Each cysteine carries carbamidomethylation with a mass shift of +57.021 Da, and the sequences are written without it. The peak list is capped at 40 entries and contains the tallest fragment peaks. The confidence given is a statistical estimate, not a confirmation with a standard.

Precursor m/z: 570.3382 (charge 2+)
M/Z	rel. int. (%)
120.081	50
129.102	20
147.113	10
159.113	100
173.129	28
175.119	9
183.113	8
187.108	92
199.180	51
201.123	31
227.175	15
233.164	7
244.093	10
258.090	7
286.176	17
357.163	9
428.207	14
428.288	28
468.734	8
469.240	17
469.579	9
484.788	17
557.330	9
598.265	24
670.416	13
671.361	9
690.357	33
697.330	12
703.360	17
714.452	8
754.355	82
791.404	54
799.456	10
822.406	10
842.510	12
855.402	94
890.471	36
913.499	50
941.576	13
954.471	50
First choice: IINEIEPLAK, probability 0.99
PTMs: none; Calculated monoisotopic mass: 1138.6598 Da; Precursor error: +1.8 ppm; Intensity explained: 22%; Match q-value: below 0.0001; Order not shown by the fragments: P7-A9
Labelled peaks: 199.18 = a2; 913.50 = y8; 201.12 = y2-NH3; 428.29 = y4; 129.10 = y1-H2O; 227.18 = b2; 670.42 = y6; 799.46 = y7; 147.11 = y1; 557.33 = y5
Likely interfering peptide: SVVTGVEM(+15.99)FR/2 at m/z 570.79, with 175.12 = y1; 187.11 = b2; 286.18 = b3; 598.27 = y4; 697.33 = y5; 754.36 = y6; 855.40 = y7; 954.47 = y8

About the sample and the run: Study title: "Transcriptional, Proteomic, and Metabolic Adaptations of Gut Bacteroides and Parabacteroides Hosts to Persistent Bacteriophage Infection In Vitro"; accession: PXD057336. The protease here was trypsin. Spectra were recorded on Orbitrap Exploris 480 using HCD fragmentation.